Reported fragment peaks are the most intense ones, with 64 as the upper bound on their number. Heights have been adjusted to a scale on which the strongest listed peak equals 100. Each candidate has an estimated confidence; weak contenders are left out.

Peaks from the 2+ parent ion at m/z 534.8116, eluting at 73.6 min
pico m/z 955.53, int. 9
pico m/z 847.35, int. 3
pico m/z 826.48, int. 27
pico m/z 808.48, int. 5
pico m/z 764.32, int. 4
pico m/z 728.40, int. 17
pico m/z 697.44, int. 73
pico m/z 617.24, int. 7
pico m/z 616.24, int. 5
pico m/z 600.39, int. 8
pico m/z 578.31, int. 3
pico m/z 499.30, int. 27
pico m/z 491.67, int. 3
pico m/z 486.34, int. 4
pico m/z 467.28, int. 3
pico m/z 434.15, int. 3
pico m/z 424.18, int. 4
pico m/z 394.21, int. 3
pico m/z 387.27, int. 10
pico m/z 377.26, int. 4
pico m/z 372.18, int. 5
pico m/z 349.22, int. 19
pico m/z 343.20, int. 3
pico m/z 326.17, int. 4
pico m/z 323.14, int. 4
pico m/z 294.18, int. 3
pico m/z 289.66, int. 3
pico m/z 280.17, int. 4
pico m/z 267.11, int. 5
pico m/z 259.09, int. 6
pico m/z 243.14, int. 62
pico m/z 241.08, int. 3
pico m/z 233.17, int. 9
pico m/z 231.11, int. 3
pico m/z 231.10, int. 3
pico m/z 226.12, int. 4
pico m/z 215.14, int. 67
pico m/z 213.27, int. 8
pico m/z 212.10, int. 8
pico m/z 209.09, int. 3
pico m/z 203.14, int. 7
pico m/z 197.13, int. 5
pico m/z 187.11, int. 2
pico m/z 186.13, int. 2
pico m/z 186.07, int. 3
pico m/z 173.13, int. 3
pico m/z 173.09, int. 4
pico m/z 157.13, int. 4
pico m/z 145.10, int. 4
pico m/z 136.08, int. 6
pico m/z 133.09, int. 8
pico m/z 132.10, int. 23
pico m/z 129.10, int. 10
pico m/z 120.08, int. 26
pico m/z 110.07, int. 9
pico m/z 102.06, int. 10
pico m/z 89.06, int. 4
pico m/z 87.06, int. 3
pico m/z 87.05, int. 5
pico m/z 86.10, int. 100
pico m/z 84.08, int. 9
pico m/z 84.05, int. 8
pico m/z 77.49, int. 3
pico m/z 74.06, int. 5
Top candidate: LEEPNVRVL (prob. 95%)
Mods: none
Formula: C47H81N13O15
Cleavages seen: 7 of 8
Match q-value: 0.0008
Residues whose order the peaks leave open: R7-V8
Marked peaks: 84.05 [Imm-E-H2O], 86.10 [Imm-L/I], 87.06 [Imm-N], 102.06 [Imm-E], 132.10 [y1+], 212.10 [int(PN)], 215.14 [a2+], 231.10 [int(EE-CO)], 241.08 [int(EE-H2O)], 243.14 [b2+], 259.09 [int(EE)], 349.22 [y6++], 372.18 [b3+], 387.27 [y3+], 467.28 [int(PNVR)], 486.34 [y4+], 600.39 [y5+], 697.44 [y6+], 808.48 [y7-H2O+], 826.48 [y7+], 955.53 [y8+]

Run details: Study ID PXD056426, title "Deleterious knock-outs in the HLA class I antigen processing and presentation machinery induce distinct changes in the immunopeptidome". The biological source of the sample is Homo sapiens. Conditions of this sample: strain: HAP1; material: cultured cells; extract: HLA class I immunopeptides (W6/32 immunoprecipitation). Enzyme: none (no digestion step). Setup: Q Exactive HF, HCD.